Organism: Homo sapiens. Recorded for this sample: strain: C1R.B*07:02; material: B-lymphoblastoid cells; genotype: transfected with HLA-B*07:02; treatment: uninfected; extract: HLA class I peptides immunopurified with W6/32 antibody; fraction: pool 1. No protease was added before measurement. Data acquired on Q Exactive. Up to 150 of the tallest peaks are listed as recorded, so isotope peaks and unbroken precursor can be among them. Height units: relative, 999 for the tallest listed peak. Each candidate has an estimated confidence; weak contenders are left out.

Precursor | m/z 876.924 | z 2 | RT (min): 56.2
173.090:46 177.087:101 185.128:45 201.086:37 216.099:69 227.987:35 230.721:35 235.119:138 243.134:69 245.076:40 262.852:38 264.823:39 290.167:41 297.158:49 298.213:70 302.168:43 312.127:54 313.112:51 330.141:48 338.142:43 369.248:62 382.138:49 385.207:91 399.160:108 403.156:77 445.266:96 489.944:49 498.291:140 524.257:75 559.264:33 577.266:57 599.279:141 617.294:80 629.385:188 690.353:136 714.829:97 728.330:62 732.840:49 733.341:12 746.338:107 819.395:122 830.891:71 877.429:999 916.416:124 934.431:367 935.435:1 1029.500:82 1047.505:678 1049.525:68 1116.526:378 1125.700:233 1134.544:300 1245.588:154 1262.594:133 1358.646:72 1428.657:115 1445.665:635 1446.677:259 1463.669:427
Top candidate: HPQDVIEDLSQNSITG (confidence 99%)
Molecular formula: C73H117N21O29; Matched intensity: 59%; Taxon: Homo sapiens; Neutral mass: 1751.833 Da
Assigned peaks:
y2: 177.087
internal SQ: 216.099
b2: 235.119
internal IE: 243.134
internal ED: 245.076
y3: 290.167
internal SIT: 302.168
internal SQN-H2O: 312.127
internal SQN: 330.141
b9 2+: 524.257
b5-H2O: 559.264
b5: 577.266
b6: 690.353
b7: 819.395
b15-NH3 2+: 830.891
b8-H2O: 916.416
b8: 934.431
b8 13C: 935.435
b9-H2O: 1029.500
b9: 1047.505
b10-H2O: 1116.526
b10: 1134.544
b11-NH3: 1245.588
b11: 1262.594
b12-H2O: 1358.646
b13-H2O: 1445.665
b13-H2O 13C: 1446.677
b13: 1463.669